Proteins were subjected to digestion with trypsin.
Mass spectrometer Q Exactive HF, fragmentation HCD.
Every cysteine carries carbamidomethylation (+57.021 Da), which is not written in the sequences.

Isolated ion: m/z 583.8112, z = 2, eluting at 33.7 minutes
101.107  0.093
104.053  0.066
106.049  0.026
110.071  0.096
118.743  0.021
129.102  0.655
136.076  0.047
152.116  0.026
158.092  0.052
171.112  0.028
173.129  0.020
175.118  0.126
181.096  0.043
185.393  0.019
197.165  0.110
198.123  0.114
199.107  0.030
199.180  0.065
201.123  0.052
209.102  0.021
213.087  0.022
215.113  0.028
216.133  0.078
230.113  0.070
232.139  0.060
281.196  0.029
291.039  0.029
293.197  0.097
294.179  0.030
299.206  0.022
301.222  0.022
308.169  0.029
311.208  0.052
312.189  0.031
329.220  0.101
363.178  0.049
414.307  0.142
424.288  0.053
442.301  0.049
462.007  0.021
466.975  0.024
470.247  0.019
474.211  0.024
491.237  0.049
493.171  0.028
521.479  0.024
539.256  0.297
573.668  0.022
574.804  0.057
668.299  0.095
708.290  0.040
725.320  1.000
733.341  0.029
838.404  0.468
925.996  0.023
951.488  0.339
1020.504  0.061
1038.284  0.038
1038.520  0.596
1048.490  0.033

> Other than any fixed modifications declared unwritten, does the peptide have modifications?
None to report.

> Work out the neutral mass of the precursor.
Multiplying (m/z − 1.00728) by 2 gives a neutral mass of 1165.608 Da.

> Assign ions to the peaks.
mz,ion
175.118,y1 +R
232.139,y2 +G
539.256,y5 +GSY
668.299,y6 +E
725.320,y7 +G
838.404,y8 +I
951.488,y9 +L
1038.520,y10 +S
216.133,b2 +KS
329.220,b3 +L
442.301,b4 +I
158.092,y1-NH3
215.113,y2-NH3
708.290,y7-NH3
1020.504,y10-H2O
198.123,b2-H2O
199.107,b2-NH3
311.208,b3-H2O
312.189,b3-NH3
424.288,b4-H2O
101.107,a1
301.222,a3
414.307,a4
574.804,precursor-H2O++
171.112,internal IG
173.129,internal SL-CO
201.123,internal SL
136.076,Y immonium

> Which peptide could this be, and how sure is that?
KSLIGEGSYGR (firm, 99%)

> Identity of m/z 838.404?
The signal at m/z 838.404 corresponds to y8, namely the last 8 residues (IGEGSYGR), charge 1+.

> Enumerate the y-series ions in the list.
y1, y2, y5, y6, y7, y8, y9 and y10.